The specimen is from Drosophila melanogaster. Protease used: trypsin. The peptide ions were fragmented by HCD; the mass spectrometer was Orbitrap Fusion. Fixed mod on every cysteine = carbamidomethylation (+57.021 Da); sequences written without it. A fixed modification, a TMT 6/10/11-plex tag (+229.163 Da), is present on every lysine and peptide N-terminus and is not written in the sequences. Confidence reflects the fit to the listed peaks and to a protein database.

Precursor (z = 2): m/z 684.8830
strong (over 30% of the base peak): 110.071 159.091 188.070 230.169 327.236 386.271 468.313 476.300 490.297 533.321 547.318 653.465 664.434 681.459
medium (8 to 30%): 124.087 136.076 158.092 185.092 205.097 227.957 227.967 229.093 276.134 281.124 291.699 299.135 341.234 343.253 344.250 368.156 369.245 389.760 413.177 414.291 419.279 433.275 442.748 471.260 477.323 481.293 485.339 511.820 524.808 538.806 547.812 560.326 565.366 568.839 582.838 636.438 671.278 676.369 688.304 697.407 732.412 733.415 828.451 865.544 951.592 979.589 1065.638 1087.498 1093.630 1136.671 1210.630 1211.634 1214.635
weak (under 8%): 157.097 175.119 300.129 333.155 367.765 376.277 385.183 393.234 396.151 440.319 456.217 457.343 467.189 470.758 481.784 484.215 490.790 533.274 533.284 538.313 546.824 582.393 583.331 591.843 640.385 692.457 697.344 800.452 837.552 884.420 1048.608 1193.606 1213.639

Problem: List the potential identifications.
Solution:
- RVPVPSNNAW	confident

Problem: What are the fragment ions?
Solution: b8++ 547.32 | b7++ 490.30 | b4-NH3 664.43 | a4 653.47 | intact tag 230.17 | b4 681.46 | immonium W 159.09 | b1 386.27 | b2-NH3 468.31 | y1 205.10 | b7 979.59 | b9++ 582.84 | b8 1093.63 | b6++ 433.28 | a8 1065.64 | int(PSNN) 413.18 | precursor-NH3++ 676.37 | b8-NH3++ 538.81 | y2 276.13 | a7 951.59 | int(PSN-H2O) 281.12 | int(PSN) 299.14 | b5++ 389.76 | b6 865.54 | b7-H2O++ 481.29 | y6-NH3 671.28 | y6 688.30 | b3-NH3 565.37 | b2 485.34 | a2 457.34 | b3 582.39 | y8 884.42 | b7-NH3++ 481.78 | a6 837.55 | int(PSNNA) 484.22 | b8-H2O++ 538.31 | int(NNA) 300.13